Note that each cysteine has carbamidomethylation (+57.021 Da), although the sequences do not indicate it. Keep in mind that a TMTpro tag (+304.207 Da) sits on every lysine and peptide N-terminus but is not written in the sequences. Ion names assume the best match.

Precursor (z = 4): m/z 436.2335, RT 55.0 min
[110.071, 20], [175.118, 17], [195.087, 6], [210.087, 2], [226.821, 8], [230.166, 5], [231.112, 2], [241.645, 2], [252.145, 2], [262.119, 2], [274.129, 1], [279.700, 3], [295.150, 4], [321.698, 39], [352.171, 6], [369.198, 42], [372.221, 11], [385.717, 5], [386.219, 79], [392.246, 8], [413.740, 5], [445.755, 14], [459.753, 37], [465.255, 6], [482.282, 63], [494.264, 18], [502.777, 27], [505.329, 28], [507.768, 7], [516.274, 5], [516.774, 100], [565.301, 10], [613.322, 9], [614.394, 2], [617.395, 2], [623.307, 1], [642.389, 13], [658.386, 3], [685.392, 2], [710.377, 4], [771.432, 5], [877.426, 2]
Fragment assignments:
b6^2: 516.77
b4^2: 386.22
y4: 482.28
y3: 369.20
b3^2: 321.70
b5^2: 459.75
b2: 505.33
imm(H): 110.07
y1: 175.12
b3: 642.39
b7^2: 565.30
y5: 613.32
b1: 392.25
b6-18^2: 507.77
internal-GH: 195.09
y4-17: 465.26
y3-17: 352.17
b4: 771.43
y6: 710.38
y2-17: 295.15
a3: 614.39
y4^2: 241.65
internal-FN: 262.12
Interpretation: SLHEFNPMLGHR
Confidence: 99%
Monoisotopic mass: 1740.9054 Da | Mass error: -0.3 ppm | Bonds covered: 10 of 11 | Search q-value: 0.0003 | From protein: Pyruvate, phosphate dikinase (ppdK, Q6MNT6) | Protein's organism: Bdellovibrio bacteriovorus | Observed mass: 1740.905 Da | Stretches of unproven order: G10-H11

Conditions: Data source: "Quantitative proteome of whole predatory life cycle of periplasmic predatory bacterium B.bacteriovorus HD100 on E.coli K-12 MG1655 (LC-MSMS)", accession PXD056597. The sample was obtained from Bdellovibrio bacteriovorus HD100. Sample details: strain: HD100 and K-12 MG1655; material: cell pellet; genotype: wild type; medium: Ca/HEPES buffer. Digestion: trypsin. MS/MS acquired on Orbitrap Fusion Lumos.